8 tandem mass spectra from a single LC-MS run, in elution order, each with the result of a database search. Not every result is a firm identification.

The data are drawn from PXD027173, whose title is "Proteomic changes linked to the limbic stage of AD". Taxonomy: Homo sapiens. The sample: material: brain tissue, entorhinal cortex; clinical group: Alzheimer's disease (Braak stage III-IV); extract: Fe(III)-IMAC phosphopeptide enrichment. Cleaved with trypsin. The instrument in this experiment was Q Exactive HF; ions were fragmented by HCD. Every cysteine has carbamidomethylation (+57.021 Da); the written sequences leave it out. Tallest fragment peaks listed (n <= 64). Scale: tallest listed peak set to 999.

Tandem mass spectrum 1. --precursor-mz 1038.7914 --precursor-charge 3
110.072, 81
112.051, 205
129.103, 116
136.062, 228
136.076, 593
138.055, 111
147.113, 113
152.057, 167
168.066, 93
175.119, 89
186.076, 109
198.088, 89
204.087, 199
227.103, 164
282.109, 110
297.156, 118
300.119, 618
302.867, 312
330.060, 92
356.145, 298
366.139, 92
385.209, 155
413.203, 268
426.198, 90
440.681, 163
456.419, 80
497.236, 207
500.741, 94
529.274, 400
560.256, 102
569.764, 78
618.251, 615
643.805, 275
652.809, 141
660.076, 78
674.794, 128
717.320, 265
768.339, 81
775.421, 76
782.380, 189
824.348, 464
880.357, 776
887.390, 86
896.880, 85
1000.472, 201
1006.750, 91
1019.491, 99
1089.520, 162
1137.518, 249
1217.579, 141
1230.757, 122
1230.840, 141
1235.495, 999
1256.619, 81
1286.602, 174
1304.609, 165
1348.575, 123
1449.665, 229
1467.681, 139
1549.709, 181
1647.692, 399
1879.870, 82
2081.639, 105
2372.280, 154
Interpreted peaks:
- 175.12: y1 +R
- 529.27: y4 +PQE
- 880.36: y7 +PSS[+79.9663]
- 440.68: y7++
- 1235.50: y10 +PEE
- 618.25: y10++
- 1348.58: y11 +L
- 674.79: y11++
- 1647.69: y14 +PSD
- 824.35: y14++
- 297.16: b3 +PAQ
- 426.20: b4 +E
- 497.24: b5 +A
- 717.32: b7 +GY
- 1089.52: b11
- 1217.58: b12 +Q
- 1304.61: b13 +S
- 1467.68: b14 +Y
- 1879.87: b18
- 782.38: y7-H3PO4
- 1137.52: y10-H3PO4
- 1549.71: y14-H3PO4
- 896.88: y15-H2O++
- 887.39: b9-H2O
- 1000.47: b10-H2O
- 1286.60: b13-H2O
- 1449.67: b14-H2O
- 227.10: int(PE)
- 282.11: int(PSD-H2O)
- 300.12: int(PSD)
- 356.15: int(PEE)
- 413.20: int(PSDL)
- 136.08: imm(Y)
Leading candidate: PAQEAGYSTLAQSYPSDLPEEPSS[+79.9663]PQER (prob. 75%) / PAQEAGYSTLAQSYPSDLPEEPS[+79.9663]SPQER (prob. 10%)
Protein's organism: Homo sapiens
Observed mass: 3113.352 Da

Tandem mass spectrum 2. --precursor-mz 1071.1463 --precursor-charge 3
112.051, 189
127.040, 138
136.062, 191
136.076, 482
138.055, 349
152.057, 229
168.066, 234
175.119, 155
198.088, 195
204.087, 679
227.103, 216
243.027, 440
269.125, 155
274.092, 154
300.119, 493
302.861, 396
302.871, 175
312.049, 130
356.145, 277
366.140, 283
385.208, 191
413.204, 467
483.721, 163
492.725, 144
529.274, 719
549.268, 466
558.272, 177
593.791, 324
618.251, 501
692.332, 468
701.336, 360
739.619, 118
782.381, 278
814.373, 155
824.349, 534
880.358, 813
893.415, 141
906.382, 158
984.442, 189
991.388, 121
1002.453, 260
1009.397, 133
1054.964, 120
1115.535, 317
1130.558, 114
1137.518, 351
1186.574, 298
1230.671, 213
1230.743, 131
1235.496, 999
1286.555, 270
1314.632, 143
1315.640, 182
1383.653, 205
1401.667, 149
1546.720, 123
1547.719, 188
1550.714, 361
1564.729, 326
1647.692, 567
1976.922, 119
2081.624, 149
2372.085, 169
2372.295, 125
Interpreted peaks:
- 175.12: y1 +R
- 529.27: y4 +PQE
- 880.36: y7 +PSS[+79.9663]
- 1009.40: y8 +E
- 1235.50: y10 +PE
- 618.25: y10++
- 1647.69: y14
- 824.35: y14++
- 814.37: b8
- 1002.45: b10 +ST
- 1115.54: b11 +L
- 1186.57: b12 +A
- 1314.63: b13 +Q
- 1401.67: b14 +S
- 1564.73: b15 +Y
- 1976.92: b19
- 782.38: y7-H3PO4
- 991.39: y8-H2O
- 1137.52: y10-H3PO4
- 984.44: b10-H2O
- 1383.65: b14-H2O
- 1546.72: b15-H2O
- 227.10: int(PE)
- 300.12: int(PSD)
- 356.15: int(PEE)
- 413.20: int(PSDL)
- 136.08: imm(Y)
- 1315.64: b13 isotope
- 1547.72: b15-H2O isotope
Leading candidate: PPAQEAGYSTLAQSYPSDLPEEPSS[+79.9663]PQER (prob. 75%) / PPAQEAGYSTLAQSYPSDLPEEPS[+79.9663]SPQER (prob. 15%)
Protein's organism: Homo sapiens
Observed mass: 3210.417 Da

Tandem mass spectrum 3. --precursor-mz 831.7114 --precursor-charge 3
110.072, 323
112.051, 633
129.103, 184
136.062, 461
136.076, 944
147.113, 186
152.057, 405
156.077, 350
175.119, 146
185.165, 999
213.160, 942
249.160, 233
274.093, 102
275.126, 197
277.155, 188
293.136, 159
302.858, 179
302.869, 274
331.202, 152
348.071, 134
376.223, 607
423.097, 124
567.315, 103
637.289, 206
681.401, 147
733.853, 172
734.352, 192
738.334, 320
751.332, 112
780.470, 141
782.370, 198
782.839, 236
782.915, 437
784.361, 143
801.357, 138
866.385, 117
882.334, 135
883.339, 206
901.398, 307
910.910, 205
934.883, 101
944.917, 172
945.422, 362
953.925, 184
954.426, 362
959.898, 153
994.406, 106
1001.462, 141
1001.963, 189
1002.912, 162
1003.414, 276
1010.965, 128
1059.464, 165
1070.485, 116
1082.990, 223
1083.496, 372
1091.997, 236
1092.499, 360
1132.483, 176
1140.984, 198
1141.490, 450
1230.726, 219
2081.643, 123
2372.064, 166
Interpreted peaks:
- 156.08: y1 +H
- 293.14: y2 +H
- 637.29: y5 +CAL
- 738.33: y6 +T
- 901.40: y7 +Y
- 1059.46: y9 +GT
- 1002.91: y17++
- 1140.98: y19++ +YL
- 213.16: b2 +VL
- 376.22: b3 +Y
- 275.13: y2-H2O
- 801.36: y14-H3PO4++
- 953.93: y17-H3PO4++
- 994.41: y17-NH3++
- 1132.48: y19-NH3++
- 1092.00: b19-H2O++
- 185.17: a2
- 249.16: int(LY-CO)
- 277.16: int(LY)
- 110.07: imm(H)
- 136.08: imm(Y)
- 954.43: y17-H3PO4++ isotope
- 1003.41: y17++ isotope
- 1092.50: b19-H2O++ isotope
- 1141.49: y19++ isotope
Leading candidate: VLYLSAFTS[+79.9663]KDEGTYTCALHH (prob. 65%) / VLYLSAFT[+79.9663]SKDEGTYTCALHH (prob. 25%) / VLYLSAFTSKDEGT[+79.9663]YTCALHH (prob. 10%)
Protein's organism: Homo sapiens
Observed mass: 2492.112 Da

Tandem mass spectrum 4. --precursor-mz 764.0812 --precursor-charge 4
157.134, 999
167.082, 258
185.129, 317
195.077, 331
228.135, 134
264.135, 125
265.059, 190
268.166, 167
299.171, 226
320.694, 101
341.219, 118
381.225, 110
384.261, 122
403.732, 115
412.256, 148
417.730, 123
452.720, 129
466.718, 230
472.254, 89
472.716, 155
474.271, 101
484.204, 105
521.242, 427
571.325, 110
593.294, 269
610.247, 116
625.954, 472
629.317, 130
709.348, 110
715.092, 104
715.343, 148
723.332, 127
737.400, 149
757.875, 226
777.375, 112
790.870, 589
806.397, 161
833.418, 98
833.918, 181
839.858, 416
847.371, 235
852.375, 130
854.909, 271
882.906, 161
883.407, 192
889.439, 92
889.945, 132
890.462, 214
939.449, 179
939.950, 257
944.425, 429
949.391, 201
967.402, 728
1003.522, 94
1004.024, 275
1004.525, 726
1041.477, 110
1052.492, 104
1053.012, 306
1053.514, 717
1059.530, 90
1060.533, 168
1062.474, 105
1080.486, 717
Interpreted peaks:
- 381.23: y3 +PHK
- 847.37: y7
- 944.43: y8 +P
- 472.72: y8++
- 1041.48: y9 +P
- 521.24: y9++
- 610.25: b5
- 723.33: b6 +L
- 852.38: b7 +E
- 967.40: b8 +D
- 484.20: b8++
- 1080.49: b9 +L
- 472.25: y9-H3PO4++
- 709.35: y13-H3PO4++
- 757.88: y14-H3PO4++
- 806.40: y15-H3PO4++
- 1052.49: y19-H3PO4++
- 949.39: b8-H2O
- 1062.47: b9-H2O
Leading candidate: EVHDELEDLPS[+79.9663]PPPPLS[+79.9663]PPPTTS[+79.9663]PHK (prob. 70%) / EVHDELEDLPS[+79.9663]PPPPLS[+79.9663]PPPTT[+79.9663]SPHK (prob. 10%) / EVHDELEDLPS[+79.9663]PPPPLS[+79.9663]PPPT[+79.9663]TSPHK (prob. 10%)
Protein's organism: Homo sapiens
Observed mass: 3052.296 Da

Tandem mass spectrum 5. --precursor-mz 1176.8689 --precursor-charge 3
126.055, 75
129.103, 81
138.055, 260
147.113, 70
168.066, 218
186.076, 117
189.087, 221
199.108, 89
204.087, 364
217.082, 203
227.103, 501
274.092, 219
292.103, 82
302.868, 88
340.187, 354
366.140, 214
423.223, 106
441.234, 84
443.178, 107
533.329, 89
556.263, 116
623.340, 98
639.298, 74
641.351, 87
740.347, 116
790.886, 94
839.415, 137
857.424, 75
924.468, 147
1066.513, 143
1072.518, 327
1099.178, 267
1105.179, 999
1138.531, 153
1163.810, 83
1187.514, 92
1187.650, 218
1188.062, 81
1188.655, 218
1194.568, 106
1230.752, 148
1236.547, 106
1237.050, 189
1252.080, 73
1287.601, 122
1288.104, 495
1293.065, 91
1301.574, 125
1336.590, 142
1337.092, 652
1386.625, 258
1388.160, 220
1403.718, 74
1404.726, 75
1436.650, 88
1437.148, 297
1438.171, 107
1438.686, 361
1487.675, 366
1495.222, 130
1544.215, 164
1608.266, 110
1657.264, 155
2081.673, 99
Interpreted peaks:
- 147.11: y1 +K
- 533.33: y5
- 1187.65: y11
- 1403.72: y13 +SE
- 1236.55: y22++
- 1336.59: y24++ +AE
- 1436.65: y26++ +TV
- 217.08: b2 +SE
- 443.18: b4 +PE
- 556.26: b5 +L
- 857.42: b8 +TTV
- 129.10: y1-H2O
- 1252.08: y23-H3PO4++
- 1287.60: y24-H3PO4++
- 1438.17: y27-H3PO4++
- 639.30: b6-H2O
- 740.35: b7-H2O
- 839.42: b8-H2O
- 189.09: a2
- 1188.66: y11 isotope
- 1237.05: y22++ isotope
- 1404.73: y13 isotope
Leading candidate: SEPELTTVAEVDES[+79.9663]N[+0.9840]GEEKSEPVSEIETSVVK (prob. 90%)
PTMs: phosphorylation on S14 and deamidation on N15
Molecular formula: C144H235N34O66P
Protein's organism: Homo sapiens
Observed mass: 3527.585 Da

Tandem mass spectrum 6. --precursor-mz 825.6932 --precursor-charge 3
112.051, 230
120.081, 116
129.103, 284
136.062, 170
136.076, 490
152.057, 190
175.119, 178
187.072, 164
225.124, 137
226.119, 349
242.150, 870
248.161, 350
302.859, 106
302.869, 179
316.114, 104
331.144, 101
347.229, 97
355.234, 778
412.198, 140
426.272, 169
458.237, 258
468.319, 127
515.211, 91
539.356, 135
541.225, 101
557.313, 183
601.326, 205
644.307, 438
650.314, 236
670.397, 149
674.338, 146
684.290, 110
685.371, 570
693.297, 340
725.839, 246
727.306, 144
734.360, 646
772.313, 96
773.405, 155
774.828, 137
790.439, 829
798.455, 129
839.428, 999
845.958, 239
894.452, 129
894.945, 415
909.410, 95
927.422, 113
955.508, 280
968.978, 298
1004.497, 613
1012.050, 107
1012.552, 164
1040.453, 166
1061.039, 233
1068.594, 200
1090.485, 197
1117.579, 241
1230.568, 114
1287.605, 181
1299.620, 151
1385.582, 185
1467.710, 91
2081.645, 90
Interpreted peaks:
- 248.16: y2 +KT
- 347.23: y3 +V
- 772.31: y6 +S[+79.9663]EE
- 1385.58: y12
- 693.30: y12++
- 774.83: y13++ +Y
- 187.07: b2 +AD
- 316.11: b3 +E
- 541.23: b5 +PQ
- 727.31: b6 +W
- 927.42: b8 +SL
- 1090.49: b9 +Y
- 674.34: y6-H3PO4
- 773.41: y7-H3PO4
- 1287.61: y12-H3PO4
- 644.31: y12-H3PO4++
- 684.29: y12-H2O++
- 725.84: y13-H3PO4++
- 909.41: b8-H2O
- 412.20: int(PQW)
- 515.21: int(PSDSQ)
- 136.08: imm(Y)
Leading candidate: ADEPQWSLYPSDSQVS[+79.9663]EEVKT (prob. 99%)
PTMs: phosphorylation on S16
Molecular formula: C104H156N25O43P
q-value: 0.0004
Protein's organism: Homo sapiens
Observed mass: 2474.058 Da

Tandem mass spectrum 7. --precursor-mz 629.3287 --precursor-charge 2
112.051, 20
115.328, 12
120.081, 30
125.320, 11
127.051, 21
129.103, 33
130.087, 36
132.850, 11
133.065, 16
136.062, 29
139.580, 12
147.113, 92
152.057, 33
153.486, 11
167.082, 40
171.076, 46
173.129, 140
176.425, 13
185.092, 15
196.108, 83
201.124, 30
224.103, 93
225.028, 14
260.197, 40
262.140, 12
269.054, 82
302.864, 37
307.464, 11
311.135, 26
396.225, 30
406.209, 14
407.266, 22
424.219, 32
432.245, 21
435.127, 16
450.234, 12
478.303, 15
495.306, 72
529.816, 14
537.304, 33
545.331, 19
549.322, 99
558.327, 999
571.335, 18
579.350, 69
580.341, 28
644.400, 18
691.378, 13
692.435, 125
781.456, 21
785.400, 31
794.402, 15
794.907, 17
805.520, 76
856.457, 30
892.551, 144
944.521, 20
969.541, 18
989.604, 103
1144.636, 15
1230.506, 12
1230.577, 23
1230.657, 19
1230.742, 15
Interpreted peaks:
- 147.11: y1 +K
- 260.20: y2 +L
- 407.27: y3 +F
- 478.30: y4 +A
- 579.35: y5 +T
- 692.44: y6 +L
- 805.52: y7 +I
- 892.55: y8 +S
- 989.60: y9 +P
- 495.31: y9++
- 269.05: b2 +TS[+79.9663]
- 129.10: y1-H2O
- 130.09: y1-NH3
- 529.82: y10-H3PO4++
- 171.08: b2-H3PO4
- 435.13: b4-H2O
- 580.34: precursor-H3PO4++
- 120.08: imm(F)
Leading candidate: TS[+79.9663]PSILTAFLK (prob. 98%)
PTMs: phosphorylation on S2
Molecular formula: C55H93N12O19P
Protein's organism: Homo sapiens
Observed mass: 1256.643 Da

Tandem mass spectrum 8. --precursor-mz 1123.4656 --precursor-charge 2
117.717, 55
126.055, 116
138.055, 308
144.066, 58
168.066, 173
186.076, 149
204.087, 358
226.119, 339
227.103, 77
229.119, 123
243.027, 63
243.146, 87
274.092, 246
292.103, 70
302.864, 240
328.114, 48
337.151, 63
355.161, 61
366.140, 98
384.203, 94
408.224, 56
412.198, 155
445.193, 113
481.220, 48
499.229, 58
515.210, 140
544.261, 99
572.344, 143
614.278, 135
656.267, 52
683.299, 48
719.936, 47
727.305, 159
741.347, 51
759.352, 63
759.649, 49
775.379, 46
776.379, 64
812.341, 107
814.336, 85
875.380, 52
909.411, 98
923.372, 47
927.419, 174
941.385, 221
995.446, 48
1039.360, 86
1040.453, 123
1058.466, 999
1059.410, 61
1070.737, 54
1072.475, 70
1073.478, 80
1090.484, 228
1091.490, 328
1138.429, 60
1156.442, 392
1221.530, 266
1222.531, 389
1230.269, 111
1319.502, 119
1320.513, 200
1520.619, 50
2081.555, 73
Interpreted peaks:
- 1156.44: y10
- 1319.50: y11 +Y
- 727.31: b6
- 814.34: b7 +S
- 927.42: b8 +L
- 1090.48: b9 +Y
- 229.12: y2-H2O
- 445.19: y4-H3PO4
- 544.26: y5-H3PO4
- 759.35: y7-H3PO4
- 1058.47: y10-H3PO4
- 1138.43: y10-H2O
- 1221.53: y11-H3PO4
- 909.41: b8-H2O
- 1072.48: b9-H2O
- 337.15: int(EPQ-H2O)
- 355.16: int(EPQ)
- 412.20: int(PQW)
- 499.23: int(PQWS)
- 515.21: int(PSDSQ)
- 614.28: int(PSDSQV)
- 775.38: int(PQWSLY)
- 1073.48: b9-H2O isotope
- 1222.53: y11-H3PO4 isotope
Leading candidate: ADEPQWSLYPSDSQVS[+79.9663]EEV (prob. 75%) / ADEPQWSLYPSDS[+79.9663]QVSEEV (prob. 10%)
Protein's organism: Homo sapiens
Observed mass: 2244.917 Da